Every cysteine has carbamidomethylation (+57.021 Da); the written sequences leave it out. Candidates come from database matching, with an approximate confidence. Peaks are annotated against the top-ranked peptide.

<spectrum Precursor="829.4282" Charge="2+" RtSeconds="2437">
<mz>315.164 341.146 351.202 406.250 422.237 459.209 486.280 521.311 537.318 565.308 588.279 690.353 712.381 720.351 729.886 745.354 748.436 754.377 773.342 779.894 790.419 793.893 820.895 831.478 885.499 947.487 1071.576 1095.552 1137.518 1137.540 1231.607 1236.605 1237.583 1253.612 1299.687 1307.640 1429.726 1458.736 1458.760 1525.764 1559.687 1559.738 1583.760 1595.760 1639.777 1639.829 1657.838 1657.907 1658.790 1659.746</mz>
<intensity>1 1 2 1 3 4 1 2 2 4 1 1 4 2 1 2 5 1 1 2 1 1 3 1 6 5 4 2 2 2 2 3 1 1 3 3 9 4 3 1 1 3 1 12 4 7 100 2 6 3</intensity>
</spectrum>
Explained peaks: 351.202 y3 +FGK, 422.237 y4 +A, 521.311 y5 +V, 748.436 y7 +NL, 885.499 y8 +H, 1071.576 y9 +W, 1429.726 y12 +ETQ, 779.894 y13^2 +E, 459.209 b4, 773.342 b6 +QW, 1137.540 b9 +HNL, 1236.605 b10 +V, 1307.640 b11 +A, 745.354 a6, 820.895 parent-17^2, 1657.838 parent
Top hit: VEETQWHNLVAFGK, secure
Modifications: none | Chemical formula: C76H112N20O22 | Share of listed intensity explained: 63% | Source protein: Single-stranded DNA-binding protein (ssb, A0A3M7TI54) | Protein's organism: Chryseobacterium nematophagum

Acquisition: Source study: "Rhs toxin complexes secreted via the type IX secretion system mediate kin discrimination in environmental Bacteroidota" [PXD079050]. Derived from Chryseobacterium nematophagum. Recorded for this sample: material: culture supernatant (secreted proteins); genotype: wild type; time: overnight culture; extract: TCA precipitation. Cleaved with trypsin. Instrument used: timsTOF HT.